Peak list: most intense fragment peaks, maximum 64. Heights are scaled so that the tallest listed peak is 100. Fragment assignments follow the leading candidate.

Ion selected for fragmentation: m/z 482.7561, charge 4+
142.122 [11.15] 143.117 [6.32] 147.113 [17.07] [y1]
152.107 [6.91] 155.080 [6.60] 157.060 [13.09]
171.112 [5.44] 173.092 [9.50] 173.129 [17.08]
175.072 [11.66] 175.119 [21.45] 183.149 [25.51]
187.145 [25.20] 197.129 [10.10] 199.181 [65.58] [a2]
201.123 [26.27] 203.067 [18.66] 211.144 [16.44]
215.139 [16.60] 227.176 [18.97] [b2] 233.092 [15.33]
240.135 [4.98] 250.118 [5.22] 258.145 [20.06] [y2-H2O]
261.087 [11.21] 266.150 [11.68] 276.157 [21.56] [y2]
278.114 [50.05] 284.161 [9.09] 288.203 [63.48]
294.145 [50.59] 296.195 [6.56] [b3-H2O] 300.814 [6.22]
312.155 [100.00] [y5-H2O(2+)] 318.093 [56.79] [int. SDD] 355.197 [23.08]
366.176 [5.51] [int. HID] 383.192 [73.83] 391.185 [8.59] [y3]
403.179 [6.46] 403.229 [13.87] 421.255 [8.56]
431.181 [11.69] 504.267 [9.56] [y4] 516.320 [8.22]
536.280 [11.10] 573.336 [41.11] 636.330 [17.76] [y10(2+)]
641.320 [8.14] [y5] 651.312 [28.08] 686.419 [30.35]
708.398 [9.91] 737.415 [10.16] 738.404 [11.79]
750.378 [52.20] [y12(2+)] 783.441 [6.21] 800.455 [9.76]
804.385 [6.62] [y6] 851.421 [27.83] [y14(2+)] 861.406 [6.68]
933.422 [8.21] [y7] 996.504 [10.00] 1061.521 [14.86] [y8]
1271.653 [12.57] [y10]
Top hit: ILSDDIPIKEYHIDEK [0.99]
Calculated mass: 1926.9939 Da; Mass error: +0.7 ppm; Cleavages seen: 11 of 15; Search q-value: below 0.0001; Protein match: UV excision repair protein RAD23 (Rad23a, A6IY71); Protein's organism: Rattus norvegicus; Precursor neutral mass: 1926.995 Da
Probable second peptide in the scan: YNLGLDLR [z=2] - 175.119 -> y1, 278.114 -> b2, 288.203 -> y2, 403.229 -> y3, 573.336 -> y5, 686.419 -> y6, 800.455 -> y7

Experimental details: The sample material stems from Rattus norvegicus. Protease: trypsin. Data were collected with HCD fragmentation on Q Exactive.